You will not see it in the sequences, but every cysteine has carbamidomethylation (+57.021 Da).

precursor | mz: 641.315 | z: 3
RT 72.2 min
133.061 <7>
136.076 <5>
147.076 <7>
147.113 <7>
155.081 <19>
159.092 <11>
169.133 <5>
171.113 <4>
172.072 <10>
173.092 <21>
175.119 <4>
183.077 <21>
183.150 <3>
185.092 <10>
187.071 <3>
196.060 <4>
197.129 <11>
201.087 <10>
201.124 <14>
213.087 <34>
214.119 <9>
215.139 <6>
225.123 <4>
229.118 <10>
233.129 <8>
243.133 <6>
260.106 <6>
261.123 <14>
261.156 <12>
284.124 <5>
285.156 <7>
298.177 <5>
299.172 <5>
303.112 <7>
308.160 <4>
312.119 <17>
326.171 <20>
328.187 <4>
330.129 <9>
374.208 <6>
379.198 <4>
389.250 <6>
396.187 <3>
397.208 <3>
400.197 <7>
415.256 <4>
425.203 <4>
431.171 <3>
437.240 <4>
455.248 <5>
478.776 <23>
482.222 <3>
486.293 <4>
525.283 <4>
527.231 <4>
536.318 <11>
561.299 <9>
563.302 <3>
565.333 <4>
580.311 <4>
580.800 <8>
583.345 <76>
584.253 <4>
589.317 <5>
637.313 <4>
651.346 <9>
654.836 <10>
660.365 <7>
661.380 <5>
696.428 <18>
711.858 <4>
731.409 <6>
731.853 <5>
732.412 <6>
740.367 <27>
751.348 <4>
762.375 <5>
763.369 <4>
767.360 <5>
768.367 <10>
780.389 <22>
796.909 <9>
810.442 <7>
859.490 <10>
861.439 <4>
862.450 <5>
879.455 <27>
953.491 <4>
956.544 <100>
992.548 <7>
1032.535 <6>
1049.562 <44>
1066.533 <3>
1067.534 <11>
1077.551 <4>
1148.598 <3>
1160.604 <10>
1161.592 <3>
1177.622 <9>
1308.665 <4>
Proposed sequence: EAELGNMQGLVEDFKNK (99%)
Modifications: none | Cleavages seen: 15 of 16 | Protein match: Keratin, type II cytoskeletal 8 (KRT8, P05787) | Protein positions: 162-178
Fragment assignments: 1049.562 = y(9), 879.455 = y(7), 740.367 = y(13)++, 780.389 = y(6), 173.092 = a(2), 183.077 = b(2)-H2O, 312.119 = b(3)-H2O, 261.156 = y(2), 536.318 = y(4), 201.087 = b(2), 654.836 = y(11)++, 1160.604 = y(10)-NH3, 651.346 = y(5), 796.909 = y(14)++, 1177.622 = y(10), 330.129 = b(3), 580.800 = y(10)-NH3++, 303.112 = internal GNM, 147.113 = y(1), 992.548 = y(8), 285.156 = internal LGN, 389.250 = y(3), 1032.535 = y(9)-NH3, 589.317 = y(10)++, 299.172 = internal QGL, 731.853 = y(13)-NH3++, 762.375 = y(6)-H2O, 580.311 = y(10)-H2O++, 1308.665 = y(11), 861.439 = y(15)++, 711.858 = y(12)++, 763.369 = y(6)-NH3, 425.203 = b(4)-H2O, 525.283 = y(9)++, 482.222 = b(5)-H2O, 431.171 = internal GNMQ

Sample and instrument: Sample organism: Homo sapiens. Experimental condition: material: lung tissue; clinical group: lung adenocarcinoma tumor; method: nanoLC-MS/MS, Q Exactive Plus, data-dependent, label-free. Fragmentation mode: HCD.